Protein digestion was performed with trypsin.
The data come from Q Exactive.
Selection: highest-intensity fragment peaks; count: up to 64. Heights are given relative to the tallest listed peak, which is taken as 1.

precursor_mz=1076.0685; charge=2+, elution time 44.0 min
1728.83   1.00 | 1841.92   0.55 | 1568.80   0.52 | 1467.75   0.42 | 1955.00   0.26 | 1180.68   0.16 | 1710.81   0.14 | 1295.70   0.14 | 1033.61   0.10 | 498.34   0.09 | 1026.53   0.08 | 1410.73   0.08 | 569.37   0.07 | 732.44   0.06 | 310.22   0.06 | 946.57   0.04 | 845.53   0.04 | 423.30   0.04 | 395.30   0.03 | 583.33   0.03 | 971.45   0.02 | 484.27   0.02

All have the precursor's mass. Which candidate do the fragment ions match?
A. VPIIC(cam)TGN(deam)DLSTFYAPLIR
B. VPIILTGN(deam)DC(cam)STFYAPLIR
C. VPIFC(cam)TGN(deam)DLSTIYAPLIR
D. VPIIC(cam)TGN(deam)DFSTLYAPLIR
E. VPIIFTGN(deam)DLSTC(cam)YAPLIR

D
Matching b and y ions: 16 for A, 9 for B, 10 for C, 18 for D and 9 for E.

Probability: 0.99
Fragment assignments: 310.22 b3 | 395.30 a4 | 423.30 b4 | 498.34 y4 | 583.33 b5 | 732.44 y6 | 845.53 y7 | 946.57 y8 | 971.45 b9 | 1026.53 y18++ | 1033.61 y9 | 1180.68 y10 | 1295.70 y11 | 1410.73 y12 | 1467.75 y13 | 1568.80 y14 | 1710.81 y15-H2O | 1728.83 y15 | 1841.92 y16 | 1955.00 y17